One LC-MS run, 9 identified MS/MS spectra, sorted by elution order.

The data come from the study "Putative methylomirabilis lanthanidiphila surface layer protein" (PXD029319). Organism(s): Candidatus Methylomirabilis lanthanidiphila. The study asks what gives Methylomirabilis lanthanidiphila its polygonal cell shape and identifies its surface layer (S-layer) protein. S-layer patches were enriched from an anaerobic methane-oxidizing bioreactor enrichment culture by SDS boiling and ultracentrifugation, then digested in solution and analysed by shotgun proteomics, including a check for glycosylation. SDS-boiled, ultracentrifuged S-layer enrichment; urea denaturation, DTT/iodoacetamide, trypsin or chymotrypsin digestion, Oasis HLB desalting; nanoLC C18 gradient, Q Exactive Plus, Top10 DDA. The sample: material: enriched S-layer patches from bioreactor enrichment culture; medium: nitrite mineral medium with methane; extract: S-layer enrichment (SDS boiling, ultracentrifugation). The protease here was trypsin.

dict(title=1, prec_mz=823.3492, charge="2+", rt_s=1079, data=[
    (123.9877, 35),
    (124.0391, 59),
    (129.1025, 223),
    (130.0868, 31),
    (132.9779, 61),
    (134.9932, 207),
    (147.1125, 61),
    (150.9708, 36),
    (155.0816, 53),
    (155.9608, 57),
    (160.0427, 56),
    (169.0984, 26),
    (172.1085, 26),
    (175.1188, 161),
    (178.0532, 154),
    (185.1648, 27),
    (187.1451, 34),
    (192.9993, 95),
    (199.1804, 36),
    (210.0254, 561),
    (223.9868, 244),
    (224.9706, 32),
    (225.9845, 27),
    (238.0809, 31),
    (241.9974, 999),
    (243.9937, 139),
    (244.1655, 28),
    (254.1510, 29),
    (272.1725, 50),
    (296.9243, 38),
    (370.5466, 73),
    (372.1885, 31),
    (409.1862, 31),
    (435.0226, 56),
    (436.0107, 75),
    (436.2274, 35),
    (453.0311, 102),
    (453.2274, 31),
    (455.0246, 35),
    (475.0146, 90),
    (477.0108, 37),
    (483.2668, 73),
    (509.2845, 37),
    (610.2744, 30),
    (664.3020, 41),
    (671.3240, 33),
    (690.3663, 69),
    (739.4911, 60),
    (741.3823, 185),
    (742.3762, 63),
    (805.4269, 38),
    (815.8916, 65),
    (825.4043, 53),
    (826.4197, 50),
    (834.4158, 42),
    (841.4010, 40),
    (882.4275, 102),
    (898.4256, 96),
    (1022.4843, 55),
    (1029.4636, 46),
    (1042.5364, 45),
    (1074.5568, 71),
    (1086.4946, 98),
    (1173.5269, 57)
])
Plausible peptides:
1. GM[+15.9949]GGPGSGM[+15.9949]GPGGMGPGPR, probability 85%
Annotated peaks:
y1: 175.1188
y2: 272.1725
y5: 483.2668
y7: 671.3240
y9: 825.4043
y10: 882.4275
y11: 1029.4636
y12: 1086.4946
y13: 1173.5269
y15 2+: 664.3020
y12-CH4SO: 1022.4843
b6-CH4SO: 409.1862

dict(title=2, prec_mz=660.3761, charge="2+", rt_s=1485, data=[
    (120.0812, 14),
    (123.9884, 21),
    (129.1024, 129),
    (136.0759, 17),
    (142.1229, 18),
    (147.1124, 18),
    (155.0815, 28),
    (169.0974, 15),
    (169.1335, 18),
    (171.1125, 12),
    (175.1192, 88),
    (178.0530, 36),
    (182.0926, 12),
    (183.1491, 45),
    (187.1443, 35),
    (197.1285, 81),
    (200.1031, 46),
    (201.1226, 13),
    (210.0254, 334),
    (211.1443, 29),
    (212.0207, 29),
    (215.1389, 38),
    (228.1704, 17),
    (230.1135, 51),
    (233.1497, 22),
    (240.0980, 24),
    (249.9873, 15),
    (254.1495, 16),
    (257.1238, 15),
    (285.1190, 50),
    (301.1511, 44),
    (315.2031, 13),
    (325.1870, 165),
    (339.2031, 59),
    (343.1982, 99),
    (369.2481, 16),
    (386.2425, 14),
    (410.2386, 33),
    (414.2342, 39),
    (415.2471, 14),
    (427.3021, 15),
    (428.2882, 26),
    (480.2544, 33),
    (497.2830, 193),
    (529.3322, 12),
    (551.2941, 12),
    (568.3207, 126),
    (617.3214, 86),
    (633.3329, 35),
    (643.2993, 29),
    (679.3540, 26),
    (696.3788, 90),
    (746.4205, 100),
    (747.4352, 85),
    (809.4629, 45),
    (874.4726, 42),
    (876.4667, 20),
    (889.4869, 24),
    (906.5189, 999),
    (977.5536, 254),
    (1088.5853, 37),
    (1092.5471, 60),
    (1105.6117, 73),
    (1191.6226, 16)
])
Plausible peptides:
1. LTQAPLQAPGPAR, probability 99%
Annotated peaks:
y1: 175.1192
y5: 497.2830
y6: 568.3207
y7: 696.3788
y8: 809.4629
y9: 906.5189
y11: 1105.6117
b2: 215.1389
b3: 343.1982
b4: 414.2342
y5-NH3: 480.2544
y6-NH3: 551.2941
y7-NH3: 679.3540
y9-NH3: 889.4869
y11-NH3: 1088.5853
b2-H2O: 197.1285
b3-H2O: 325.1870
a2: 187.1443
a3: 315.2031
a4: 386.2425
internal PG: 155.0815
internal AP: 169.0974
internal PL-CO: 183.1491
internal QA: 200.1031
internal PL: 211.1443
internal TQ: 230.1135
internal TQA: 301.1511
internal PLQ: 339.2031
internal QAPL: 410.2386

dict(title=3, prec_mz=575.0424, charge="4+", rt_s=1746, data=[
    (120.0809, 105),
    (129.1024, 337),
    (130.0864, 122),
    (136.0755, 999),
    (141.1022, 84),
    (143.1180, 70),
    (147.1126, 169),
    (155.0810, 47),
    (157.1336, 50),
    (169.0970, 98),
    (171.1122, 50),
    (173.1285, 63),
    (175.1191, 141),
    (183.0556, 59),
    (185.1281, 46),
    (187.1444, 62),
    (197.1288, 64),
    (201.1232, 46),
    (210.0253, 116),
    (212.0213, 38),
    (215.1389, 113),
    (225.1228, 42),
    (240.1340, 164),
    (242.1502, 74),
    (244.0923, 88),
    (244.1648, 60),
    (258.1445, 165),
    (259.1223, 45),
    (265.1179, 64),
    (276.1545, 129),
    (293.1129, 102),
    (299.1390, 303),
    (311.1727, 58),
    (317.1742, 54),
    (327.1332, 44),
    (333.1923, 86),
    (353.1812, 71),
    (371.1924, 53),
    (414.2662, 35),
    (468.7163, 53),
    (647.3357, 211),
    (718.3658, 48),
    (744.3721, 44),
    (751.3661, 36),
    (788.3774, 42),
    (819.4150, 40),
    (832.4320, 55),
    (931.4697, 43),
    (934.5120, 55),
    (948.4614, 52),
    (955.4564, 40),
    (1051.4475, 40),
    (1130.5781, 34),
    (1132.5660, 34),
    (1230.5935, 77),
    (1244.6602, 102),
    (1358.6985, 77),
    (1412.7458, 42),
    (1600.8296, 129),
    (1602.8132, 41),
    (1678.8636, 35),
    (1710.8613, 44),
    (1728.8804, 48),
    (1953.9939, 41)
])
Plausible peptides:
1. YYELQIEKTQGRPATQDEK, probability 99%
Annotated peaks:
y1: 147.1126
y2: 276.1545
y7: 788.3774
y11: 1230.5935
y12: 1358.6985
y13 2+: 744.3721
y14: 1600.8296
y15: 1728.8804
b2: 327.1332
y1-H2O: 129.1024
y1-NH3: 130.0864
y2-H2O: 258.1445
y15-H2O: 1710.8613
y17-NH3: 1953.9939
a2: 299.1390
internal PA-CO: 141.1022
internal PA: 169.0970
internal LQ: 242.1502
internal QD: 244.0923
internal YE-CO: 265.1179
internal YE: 293.1129
internal ELQ-H2O: 353.1812
internal ELQ: 371.1924
immonium Y: 136.0755

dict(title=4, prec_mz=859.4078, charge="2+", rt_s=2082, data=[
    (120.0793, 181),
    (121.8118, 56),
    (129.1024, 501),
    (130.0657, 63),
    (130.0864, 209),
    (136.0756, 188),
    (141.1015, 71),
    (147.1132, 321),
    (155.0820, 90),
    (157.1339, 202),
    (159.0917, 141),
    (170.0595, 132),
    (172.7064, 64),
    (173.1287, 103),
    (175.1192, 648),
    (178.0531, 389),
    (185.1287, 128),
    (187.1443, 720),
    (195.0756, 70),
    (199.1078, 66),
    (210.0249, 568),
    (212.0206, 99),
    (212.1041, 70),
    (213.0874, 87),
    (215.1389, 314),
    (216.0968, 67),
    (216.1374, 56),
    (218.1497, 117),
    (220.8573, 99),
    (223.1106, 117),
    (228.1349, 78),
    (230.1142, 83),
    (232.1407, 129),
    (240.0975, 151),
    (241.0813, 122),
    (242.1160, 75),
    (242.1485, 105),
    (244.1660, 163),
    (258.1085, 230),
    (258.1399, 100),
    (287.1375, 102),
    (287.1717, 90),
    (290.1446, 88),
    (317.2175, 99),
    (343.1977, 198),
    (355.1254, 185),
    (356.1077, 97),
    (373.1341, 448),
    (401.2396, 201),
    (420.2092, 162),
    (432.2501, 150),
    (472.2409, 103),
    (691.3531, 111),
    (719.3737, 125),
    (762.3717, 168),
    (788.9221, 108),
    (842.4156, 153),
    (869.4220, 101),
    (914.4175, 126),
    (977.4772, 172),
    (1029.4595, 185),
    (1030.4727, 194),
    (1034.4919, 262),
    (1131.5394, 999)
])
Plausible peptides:
1. TIQEDPGSQAMQDVAK, probability 99%
Annotated peaks:
y1: 147.1132
y2: 218.1497
y3: 317.2175
y4: 432.2501
y6: 691.3531
y7: 762.3717
y9: 977.4772
y10: 1034.4919
y11: 1131.5394
b2: 215.1389
b3: 343.1977
b4: 472.2409
y1-H2O: 129.1024
y1-NH3: 130.0864
a2: 187.1443
internal PGS: 242.1160
internal SQA: 287.1375
internal QED-H2O: 355.1254
internal QED: 373.1341

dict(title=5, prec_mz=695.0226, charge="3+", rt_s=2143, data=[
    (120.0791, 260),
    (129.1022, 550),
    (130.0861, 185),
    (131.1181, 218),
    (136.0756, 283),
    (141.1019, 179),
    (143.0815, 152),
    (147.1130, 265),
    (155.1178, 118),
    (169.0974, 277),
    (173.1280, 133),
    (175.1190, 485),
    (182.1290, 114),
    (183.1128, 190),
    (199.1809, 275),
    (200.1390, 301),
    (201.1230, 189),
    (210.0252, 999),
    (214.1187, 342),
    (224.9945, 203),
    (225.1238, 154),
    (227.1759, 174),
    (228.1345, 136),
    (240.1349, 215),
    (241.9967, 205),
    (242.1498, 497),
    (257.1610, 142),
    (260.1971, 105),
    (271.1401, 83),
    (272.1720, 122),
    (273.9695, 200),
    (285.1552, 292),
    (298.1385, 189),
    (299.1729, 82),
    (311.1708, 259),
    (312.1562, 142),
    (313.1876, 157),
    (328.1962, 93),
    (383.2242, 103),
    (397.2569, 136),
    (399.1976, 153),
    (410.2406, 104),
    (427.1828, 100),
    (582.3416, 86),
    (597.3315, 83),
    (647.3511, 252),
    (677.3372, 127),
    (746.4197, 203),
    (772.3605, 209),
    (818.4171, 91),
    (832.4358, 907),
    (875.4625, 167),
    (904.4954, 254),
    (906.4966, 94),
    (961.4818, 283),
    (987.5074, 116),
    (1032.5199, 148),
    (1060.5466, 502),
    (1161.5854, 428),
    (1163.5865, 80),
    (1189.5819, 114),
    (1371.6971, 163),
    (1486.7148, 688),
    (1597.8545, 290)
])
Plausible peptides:
1. IQAAAAAPAEEGQEVSYHLK, probability 99%
Annotated peaks:
y1: 147.1130
y2: 260.1971
y3: 397.2569
y5: 647.3511
y6: 746.4197
y7: 875.4625
y9: 1060.5466
y10: 1189.5819
y13: 1486.7148
b2: 242.1498
b3: 313.1876
b7: 597.3315
y1-H2O: 129.1022
y1-NH3: 130.0861
b2-NH3: 225.1238
internal AAA: 214.1187
internal AAP: 240.1349
internal QAA: 271.1401
internal AAAA: 285.1552
internal PAE: 298.1385
internal AAAP: 311.1708
internal PAEE: 427.1828
immonium Y: 136.0756

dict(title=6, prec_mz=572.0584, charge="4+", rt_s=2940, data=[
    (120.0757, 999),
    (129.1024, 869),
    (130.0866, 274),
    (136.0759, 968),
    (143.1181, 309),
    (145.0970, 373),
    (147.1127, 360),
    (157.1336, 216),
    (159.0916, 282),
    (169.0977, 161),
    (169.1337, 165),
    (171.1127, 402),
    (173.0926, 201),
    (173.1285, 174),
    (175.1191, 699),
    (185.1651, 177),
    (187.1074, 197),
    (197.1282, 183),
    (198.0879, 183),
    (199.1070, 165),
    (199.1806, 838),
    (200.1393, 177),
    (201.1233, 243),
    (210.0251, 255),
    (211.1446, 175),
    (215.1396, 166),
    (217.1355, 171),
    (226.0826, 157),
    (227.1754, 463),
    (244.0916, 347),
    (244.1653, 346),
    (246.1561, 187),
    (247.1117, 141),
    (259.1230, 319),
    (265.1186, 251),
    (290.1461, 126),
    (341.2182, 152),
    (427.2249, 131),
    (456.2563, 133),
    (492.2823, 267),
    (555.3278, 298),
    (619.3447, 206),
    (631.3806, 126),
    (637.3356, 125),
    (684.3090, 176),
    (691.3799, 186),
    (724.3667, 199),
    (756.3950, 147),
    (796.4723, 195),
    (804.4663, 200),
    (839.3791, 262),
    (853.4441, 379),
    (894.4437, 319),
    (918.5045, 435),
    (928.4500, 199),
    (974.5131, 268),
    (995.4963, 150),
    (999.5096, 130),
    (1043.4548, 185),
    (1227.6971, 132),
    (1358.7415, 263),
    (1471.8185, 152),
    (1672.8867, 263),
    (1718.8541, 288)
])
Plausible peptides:
1. LLAAPTPAFSHAITPIGHDEAR, probability 90%
Annotated peaks:
y1: 175.1191
y2: 246.1561
y6: 684.3090
y8: 894.4437
y9: 995.4963
y16: 1718.8541
b2: 227.1754
a2: 199.1806

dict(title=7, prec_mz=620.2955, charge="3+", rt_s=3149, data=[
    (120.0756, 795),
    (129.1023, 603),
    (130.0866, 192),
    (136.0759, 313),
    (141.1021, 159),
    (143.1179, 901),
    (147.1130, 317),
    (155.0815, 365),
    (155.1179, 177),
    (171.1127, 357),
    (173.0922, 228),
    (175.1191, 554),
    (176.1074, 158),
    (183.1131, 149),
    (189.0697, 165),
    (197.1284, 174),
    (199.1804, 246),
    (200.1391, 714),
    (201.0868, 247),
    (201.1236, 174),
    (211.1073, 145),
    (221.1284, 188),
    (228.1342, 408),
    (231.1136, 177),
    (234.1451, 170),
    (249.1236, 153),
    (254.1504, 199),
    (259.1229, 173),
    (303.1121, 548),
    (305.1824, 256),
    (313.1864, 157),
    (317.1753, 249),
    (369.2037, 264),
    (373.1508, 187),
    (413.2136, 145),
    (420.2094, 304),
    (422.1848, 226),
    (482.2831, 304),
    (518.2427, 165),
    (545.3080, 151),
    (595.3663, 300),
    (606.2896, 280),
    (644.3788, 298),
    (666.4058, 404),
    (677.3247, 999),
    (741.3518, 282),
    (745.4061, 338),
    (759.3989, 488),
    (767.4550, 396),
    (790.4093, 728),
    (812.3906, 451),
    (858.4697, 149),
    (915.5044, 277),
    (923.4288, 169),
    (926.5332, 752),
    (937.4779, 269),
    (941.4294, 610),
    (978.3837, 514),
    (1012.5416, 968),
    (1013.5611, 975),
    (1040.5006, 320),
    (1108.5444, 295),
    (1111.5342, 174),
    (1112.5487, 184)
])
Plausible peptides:
1. AVFTAEEAVEAAEQHEK, probability 90%
Annotated peaks:
y1: 147.1130
y3: 413.2136
y6: 741.3518
y7: 812.3906
y8: 941.4294
y9: 1040.5006
y10: 1111.5342
b2: 171.1127
y1-H2O: 129.1023
y1-NH3: 130.0866
y8-H2O: 923.4288
a2: 143.1179

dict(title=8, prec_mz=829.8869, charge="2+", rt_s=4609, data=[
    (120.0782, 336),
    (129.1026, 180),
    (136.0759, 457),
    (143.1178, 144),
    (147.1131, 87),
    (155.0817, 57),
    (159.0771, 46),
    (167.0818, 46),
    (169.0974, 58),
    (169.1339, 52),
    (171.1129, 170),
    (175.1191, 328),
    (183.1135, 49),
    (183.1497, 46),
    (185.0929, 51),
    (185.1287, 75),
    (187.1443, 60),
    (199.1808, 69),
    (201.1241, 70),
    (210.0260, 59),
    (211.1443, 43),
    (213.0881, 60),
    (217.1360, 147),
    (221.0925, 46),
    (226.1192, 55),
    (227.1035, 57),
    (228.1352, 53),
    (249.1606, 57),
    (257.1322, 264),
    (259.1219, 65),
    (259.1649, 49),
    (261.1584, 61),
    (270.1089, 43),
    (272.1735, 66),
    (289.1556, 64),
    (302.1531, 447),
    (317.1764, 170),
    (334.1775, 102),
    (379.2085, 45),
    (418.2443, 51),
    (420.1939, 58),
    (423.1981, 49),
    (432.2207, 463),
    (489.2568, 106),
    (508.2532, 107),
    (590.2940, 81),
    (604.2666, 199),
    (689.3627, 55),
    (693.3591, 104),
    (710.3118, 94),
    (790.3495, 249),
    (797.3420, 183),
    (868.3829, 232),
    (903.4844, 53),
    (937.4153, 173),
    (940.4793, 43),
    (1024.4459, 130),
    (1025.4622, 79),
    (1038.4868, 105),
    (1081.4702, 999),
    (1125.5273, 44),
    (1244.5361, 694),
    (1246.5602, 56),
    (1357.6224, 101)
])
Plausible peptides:
1. GLMLYGSFWGDGAER, probability 99%
Annotated peaks:
y1: 175.1191
y4: 432.2207
y6: 604.2666
y7: 790.3495
y8: 937.4153
y9: 1024.4459
y10: 1081.4702
y11: 1244.5361
y12: 1357.6224
b2: 171.1129
b3: 302.1531
a2: 143.1178
internal YG: 221.0925
internal LYG: 334.1775
immonium Y: 136.0759

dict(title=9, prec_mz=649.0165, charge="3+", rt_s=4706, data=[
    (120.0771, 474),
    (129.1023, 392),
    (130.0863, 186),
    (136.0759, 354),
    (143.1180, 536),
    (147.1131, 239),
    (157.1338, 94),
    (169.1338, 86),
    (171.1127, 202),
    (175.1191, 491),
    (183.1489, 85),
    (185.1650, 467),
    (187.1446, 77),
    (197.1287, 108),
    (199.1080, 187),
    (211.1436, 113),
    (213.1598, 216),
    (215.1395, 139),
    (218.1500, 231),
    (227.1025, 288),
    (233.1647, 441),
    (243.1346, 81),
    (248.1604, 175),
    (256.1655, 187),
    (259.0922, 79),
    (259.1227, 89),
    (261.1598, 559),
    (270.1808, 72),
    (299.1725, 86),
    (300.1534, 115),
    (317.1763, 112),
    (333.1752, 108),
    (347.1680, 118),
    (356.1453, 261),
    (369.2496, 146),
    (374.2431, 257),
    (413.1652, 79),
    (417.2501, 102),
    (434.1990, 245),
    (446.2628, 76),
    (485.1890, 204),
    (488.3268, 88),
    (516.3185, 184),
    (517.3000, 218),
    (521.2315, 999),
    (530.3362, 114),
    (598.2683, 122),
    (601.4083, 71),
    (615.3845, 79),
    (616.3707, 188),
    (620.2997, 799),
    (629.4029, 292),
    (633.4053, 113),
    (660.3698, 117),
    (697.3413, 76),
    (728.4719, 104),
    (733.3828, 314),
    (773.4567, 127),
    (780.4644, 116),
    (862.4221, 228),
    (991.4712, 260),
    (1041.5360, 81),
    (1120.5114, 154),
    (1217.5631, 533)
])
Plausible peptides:
1. IFLVGVVPEEELVSSGDR, probability 99%
Annotated peaks:
y1: 175.1191
y3: 347.1680
y4: 434.1990
y5: 521.2315
y6: 620.2997
y7: 733.3828
y8: 862.4221
y9: 991.4712
y10: 1120.5114
y11: 1217.5631
b2: 261.1598
b3: 374.2431
b5: 530.3362
b6: 629.4029
b7: 728.4719
a2: 233.1647
a6: 601.4083
internal VP-CO: 169.1338
internal LV-CO: 185.1650
internal VP: 197.1287
internal PE-CO: 199.1080
internal LV: 213.1598
internal EL-CO: 215.1395
internal PE: 227.1025
internal EL: 243.1346
internal VGV: 256.1655
internal EE: 259.0922
internal LVG: 270.1808
internal PEE: 356.1453
internal LVGV: 369.2496
internal FLVG: 417.2501
internal PEEE: 485.1890
internal PEEEL: 598.2683
internal PEEELV: 697.3413